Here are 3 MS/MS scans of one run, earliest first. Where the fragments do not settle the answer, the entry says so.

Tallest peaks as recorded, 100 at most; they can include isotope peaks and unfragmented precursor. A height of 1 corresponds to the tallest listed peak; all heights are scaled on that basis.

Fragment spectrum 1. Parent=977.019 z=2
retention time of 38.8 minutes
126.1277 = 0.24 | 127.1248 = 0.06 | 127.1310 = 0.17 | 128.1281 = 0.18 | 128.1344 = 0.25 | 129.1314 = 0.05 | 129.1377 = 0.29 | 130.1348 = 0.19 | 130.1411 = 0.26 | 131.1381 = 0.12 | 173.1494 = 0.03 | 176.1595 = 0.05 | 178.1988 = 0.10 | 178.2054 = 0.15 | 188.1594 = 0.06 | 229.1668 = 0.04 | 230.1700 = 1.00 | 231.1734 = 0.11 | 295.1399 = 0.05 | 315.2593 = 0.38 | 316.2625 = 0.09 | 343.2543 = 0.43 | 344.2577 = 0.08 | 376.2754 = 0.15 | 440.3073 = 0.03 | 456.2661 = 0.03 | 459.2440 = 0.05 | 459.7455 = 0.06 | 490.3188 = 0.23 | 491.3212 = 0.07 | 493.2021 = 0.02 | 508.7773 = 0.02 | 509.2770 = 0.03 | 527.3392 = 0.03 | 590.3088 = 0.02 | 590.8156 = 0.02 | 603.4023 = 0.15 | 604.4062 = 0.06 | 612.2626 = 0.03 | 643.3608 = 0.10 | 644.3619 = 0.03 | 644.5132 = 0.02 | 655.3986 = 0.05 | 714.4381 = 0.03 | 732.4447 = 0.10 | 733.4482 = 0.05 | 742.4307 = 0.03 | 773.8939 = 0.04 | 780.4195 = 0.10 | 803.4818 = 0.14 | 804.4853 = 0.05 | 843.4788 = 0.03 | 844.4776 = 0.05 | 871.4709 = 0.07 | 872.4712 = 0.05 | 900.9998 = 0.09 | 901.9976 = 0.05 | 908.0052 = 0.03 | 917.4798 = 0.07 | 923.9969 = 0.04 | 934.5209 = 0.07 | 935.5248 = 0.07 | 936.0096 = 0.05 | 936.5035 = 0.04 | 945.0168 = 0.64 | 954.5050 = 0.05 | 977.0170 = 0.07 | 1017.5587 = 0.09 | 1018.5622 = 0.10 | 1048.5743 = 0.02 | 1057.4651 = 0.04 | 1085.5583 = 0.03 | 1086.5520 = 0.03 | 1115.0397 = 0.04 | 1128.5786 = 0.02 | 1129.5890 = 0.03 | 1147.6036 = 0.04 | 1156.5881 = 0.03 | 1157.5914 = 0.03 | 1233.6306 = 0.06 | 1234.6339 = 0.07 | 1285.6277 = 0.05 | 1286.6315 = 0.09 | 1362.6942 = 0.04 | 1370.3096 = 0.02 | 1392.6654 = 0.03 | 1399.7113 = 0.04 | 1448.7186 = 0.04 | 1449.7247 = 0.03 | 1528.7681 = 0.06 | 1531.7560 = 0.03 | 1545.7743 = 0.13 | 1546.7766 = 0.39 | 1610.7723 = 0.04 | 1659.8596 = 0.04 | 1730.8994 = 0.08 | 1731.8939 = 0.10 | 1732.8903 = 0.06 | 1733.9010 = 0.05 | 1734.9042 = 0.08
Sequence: (+229.16)-LPSQSEM(+15.99)MAEINK(+229.16) as its M+1 isotope
Probability: 98%
Alternative assignments: none
Molecular formula: C77[13C]8H144N18[15N]2O27S2
Monoisotopic mass: 1951.0160 Da
Explained intensity: 68%
Protein match: Flavin-containing monooxygenase 5 (Fmo5, P97872)
Location: 399-411
Taxon: Mus musculus
Fragment ions: 230.1700 cleaved tag, 343.2543 b1, 1546.7766 y12-CH4SO+i, 315.2593 a1, 129.1377 reporter, 130.1411 reporter, 128.1344 reporter, 126.1277 reporter, 490.3188 y2, 130.1348 reporter, 128.1281 reporter, 127.1310 reporter, 603.4023 y3, 376.2754 y1, 803.4818 y5, 1545.7743 y12-CH4SO, 131.1381 reporter, 231.1734 cleaved tag+i, 1018.5622 y7-CH4SO+i, 732.4447 y4, 1017.5587 y7-CH4SO, 316.2625 a1+i, 1286.6315 b10-CH4SO+i, 344.2577 b1+i, 935.5248 y6+i, 1234.6339 y9-CH4SO+i, 871.4709 b6, 934.5209 y6, 491.3212 y2+i, 1233.6306 y9-CH4SO, 604.4062 y3+i, 127.1248 reporter, 804.4853 y5+i, 129.1314 reporter, 954.5050 b7-CH4SO, 655.3986 b4, 1285.6277 b10-CH4SO, 733.4482 y4+i, 844.4776 a6+i, 872.4712 b6+i, 1448.7186 y11-CH4SO, 1449.7247 y11-CH4SO+i, 742.4307 b5, 843.4788 a6, 1156.5881 b9-CH4SO, 440.3073 b2, 527.3392 b3, 1157.5914 b9-CH4SO+i, 714.4381 y4-H2O

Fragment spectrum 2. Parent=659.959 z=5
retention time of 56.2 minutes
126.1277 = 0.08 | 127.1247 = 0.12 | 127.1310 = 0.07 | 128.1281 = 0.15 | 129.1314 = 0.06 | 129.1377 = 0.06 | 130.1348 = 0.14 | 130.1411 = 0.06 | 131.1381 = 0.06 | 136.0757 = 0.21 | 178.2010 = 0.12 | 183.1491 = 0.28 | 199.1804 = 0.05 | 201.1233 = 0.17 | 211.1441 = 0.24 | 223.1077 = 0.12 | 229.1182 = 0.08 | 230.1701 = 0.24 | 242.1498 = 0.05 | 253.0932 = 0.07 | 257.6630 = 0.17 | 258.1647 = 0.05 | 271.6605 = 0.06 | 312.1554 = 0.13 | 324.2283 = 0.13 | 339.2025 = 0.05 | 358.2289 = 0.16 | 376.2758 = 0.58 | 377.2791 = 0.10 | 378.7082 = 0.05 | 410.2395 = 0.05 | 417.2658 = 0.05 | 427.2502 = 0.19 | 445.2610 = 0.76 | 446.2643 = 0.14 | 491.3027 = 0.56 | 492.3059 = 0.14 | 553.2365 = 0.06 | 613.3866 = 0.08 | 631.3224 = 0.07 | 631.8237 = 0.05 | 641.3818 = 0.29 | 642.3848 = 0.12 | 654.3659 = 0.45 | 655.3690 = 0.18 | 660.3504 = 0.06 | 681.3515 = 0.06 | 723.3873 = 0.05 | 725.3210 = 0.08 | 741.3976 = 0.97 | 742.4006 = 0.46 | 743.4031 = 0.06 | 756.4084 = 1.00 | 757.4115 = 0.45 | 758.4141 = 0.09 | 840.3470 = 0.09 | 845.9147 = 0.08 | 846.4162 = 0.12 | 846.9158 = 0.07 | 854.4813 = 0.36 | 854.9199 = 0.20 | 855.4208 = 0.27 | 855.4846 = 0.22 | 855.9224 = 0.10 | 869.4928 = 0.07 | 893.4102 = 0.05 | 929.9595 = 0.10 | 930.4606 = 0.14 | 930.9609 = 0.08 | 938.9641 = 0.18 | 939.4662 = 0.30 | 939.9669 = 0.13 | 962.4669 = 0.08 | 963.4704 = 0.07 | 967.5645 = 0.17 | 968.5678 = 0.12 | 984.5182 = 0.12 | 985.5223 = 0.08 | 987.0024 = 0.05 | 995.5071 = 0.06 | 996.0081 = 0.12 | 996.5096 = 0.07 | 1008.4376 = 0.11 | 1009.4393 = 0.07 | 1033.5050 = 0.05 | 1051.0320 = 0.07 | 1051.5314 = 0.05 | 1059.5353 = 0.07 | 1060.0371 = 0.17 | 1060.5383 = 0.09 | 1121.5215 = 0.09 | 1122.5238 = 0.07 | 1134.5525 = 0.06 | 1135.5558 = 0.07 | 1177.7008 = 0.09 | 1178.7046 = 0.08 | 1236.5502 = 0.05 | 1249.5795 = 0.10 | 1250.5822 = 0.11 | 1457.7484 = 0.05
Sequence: (+229.16)-QSPVDIDTATAQHDPALQPLLISYDK(+229.16) as its M+1 isotope
Probability: 99%
Alternative assignments: none
Molecular formula: C141[13C]8H238N34[15N]2O47
Monoisotopic mass: 3293.7549 Da
Explained intensity: 86%
Fragment ions: 756.4084 b5, 741.3976 y4, 445.2610 b2, 376.2758 y1, 491.3027 y2, 742.4006 y4+i, 757.4115 b5+i, 654.3659 y3, 854.4813 y5, 939.4662 b16^2+i, 641.3818 b4, 183.1491 internal-PL-CO, 855.4208 b14^2+i, 230.1701 cleaved tag, 211.1441 internal-PL, 855.4846 y5+i, 136.0757 imm Y, 854.9199 b14^2, 427.2502 b2-H2O, 655.3690 y3+i, 938.9641 b16^2, 1060.0371 b18^2+i, 967.5645 y6, 201.1233 internal-IS, 358.2289 b1, 128.1281 reporter, 446.2643 b2+i, 130.1348 reporter, 492.3059 y2+i, 930.4606 b16-NH3^2, 939.9669 b16^2+2i, 324.2283 internal-PLL, 312.1554 internal-PVD, 984.5182 b7, 127.1247 reporter, 642.3848 b4+i, 968.5678 y6+i, 846.4162 b14-H2O^2+i, 996.0081 b17^2+i, 855.9224 b14^2+2i, 377.2791 y1+i, 929.9595 b16-H2O^2, 1177.7008 y8, 758.4141 b5+2i, 1060.5383 b18^2+2i, 985.5223 b7+i, 613.3866 a4, 126.1277 reporter, 1178.7046 y8+i, 845.9147 b14-H2O^2, 229.1182 internal-DI, 930.9609 b16-NH3^2+i, 1059.5353 b18^2, 846.9158 b14-H2O^2+2i, 996.5096 b17^2+2i, 869.4928 b6, 1051.0320 b18-NH3^2, 253.0932 internal-HD, 127.1310 reporter, 995.5071 b17^2, 743.4031 y4+2i, 130.1411 reporter, 129.1314 reporter, 129.1377 reporter, 131.1381 reporter, 339.2025 internal-LQP, 417.2658 a2, 242.1498 internal-LQ, 1051.5314 b18-NH3^2+i, 410.2395 internal-PALQ, 723.3873 y4-H2O

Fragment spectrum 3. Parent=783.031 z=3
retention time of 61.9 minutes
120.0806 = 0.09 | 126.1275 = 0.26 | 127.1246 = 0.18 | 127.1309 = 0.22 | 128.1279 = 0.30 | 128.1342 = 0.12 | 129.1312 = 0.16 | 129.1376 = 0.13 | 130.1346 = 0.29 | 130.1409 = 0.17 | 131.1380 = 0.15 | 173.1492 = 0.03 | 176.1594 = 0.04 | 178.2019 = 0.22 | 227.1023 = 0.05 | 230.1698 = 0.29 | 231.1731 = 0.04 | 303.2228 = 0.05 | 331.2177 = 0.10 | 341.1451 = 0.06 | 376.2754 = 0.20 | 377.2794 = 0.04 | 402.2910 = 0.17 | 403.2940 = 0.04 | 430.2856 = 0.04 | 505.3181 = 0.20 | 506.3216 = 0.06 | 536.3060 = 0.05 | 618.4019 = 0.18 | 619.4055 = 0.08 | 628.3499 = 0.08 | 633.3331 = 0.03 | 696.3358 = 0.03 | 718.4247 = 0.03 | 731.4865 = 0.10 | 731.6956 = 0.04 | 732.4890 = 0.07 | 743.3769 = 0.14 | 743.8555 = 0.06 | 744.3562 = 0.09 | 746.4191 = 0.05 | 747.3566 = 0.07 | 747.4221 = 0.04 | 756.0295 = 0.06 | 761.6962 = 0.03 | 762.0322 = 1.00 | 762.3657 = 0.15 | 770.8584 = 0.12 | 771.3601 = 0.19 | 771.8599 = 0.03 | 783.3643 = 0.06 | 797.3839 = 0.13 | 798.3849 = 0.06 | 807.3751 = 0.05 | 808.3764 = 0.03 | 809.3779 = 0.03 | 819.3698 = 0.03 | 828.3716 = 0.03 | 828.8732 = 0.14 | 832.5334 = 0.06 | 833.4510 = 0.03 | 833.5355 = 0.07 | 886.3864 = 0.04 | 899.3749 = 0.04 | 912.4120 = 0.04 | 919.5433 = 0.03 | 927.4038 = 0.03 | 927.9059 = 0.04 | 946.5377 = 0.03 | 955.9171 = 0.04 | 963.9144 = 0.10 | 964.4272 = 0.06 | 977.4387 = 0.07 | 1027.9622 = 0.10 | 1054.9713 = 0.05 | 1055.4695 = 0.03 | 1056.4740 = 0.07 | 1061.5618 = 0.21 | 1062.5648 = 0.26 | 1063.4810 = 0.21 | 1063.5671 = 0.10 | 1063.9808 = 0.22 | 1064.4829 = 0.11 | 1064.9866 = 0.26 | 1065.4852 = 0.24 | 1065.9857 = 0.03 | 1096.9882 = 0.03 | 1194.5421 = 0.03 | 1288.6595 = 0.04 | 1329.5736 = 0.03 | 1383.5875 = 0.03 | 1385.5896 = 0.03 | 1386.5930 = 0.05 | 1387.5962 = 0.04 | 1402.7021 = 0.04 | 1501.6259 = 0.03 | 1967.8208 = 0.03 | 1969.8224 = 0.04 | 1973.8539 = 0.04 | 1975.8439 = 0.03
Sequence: (+229.16)-TVM(+15.99)DDFAQFLDTC(+57.02)C(+57.02)K(+229.16) plus a sodium ion in place of a proton (+21.982 Da), site not determined
Probability: 75%
Alternative assignments: anything else - 25%
Fragment ions: 128.1279 reporter, 230.1698 cleaved tag, 130.1346 reporter, 126.1275 reporter, 127.1309 reporter, 376.2754 y1, 771.3601 y10^2+i, 127.1246 reporter, 130.1409 reporter, 402.2910 a2, 129.1312 reporter, 131.1380 reporter, 743.3769 b5-CH4SO, 129.1376 reporter, 797.3839 y4, 128.1342 reporter, 770.8584 y10^2, 331.2177 b1, 120.0806 imm F, 628.3499 b4-CH4SO, 798.3849 y4+i, 303.2228 a1, 536.3060 y2, 807.3751 b5, 377.2794 y1+i, 430.2856 b2, 403.2940 a2+i, 231.1731 cleaved tag+i, 761.6962 precursor-CH4SO^3, 828.3716 y11^2, 819.3698 y11-H2O^2, 808.3764 b5+i, 696.3358 y3, 809.3779 b5+2i, 1194.5421 y7, 771.8599 y10^2+2i

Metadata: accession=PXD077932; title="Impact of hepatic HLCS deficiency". The sample under study is from Mus musculus. Recorded for this sample: run type: fraction series; material: liver; genotype: Hlcs floxed; time: 24 h fasted; tmt mix: eGFP-injected control and iCre-injected Hlcs liver knockout; fraction: 2. The protease used was trypsin. Which instrument and fragmentation? Orbitrap Fusion Lumos and HCD.